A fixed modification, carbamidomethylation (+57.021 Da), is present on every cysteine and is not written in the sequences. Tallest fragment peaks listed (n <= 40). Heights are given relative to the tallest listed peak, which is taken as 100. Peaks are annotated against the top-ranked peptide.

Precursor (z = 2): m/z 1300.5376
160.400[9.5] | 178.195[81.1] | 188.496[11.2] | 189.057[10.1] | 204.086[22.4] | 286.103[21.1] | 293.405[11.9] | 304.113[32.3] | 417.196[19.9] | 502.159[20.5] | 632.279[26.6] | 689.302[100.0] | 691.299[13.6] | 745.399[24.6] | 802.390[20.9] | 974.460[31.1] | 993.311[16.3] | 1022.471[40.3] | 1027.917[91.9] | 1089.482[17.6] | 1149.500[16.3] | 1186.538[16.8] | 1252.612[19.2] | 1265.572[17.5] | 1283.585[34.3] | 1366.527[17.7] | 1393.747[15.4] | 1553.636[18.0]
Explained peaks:
mz,ion
632.28,y5
689.30,y6
802.39,y7
1022.47,y9
1027.92,y17^2+
304.11,b3
417.20,b4
286.10,b3-H2O
502.16,internal PECD
Top hit: SSELEPECDQCKDGYIGPNCNK
Conf.: strong
PTMs: only the fixed ones
Share of listed intensity explained: 48%
Bonds covered: 7 of 21
Protein match: Multiple epidermal growth factor-like domains protein 9 (MEGF9, Q9H1U4)
Residues: 364-385
Observed mass: 2599.061 Da

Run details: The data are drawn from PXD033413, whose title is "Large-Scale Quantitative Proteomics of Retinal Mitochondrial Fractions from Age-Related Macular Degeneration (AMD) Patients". Organism: Homo sapiens. Sample conditions: material: retinal pigment epithelium, organelle-enriched fraction; clinical group: early AMD (Minnesota Grading System stage 2). Proteolysis: trypsin. Spectra were acquired on Orbitrap Fusion Lumos.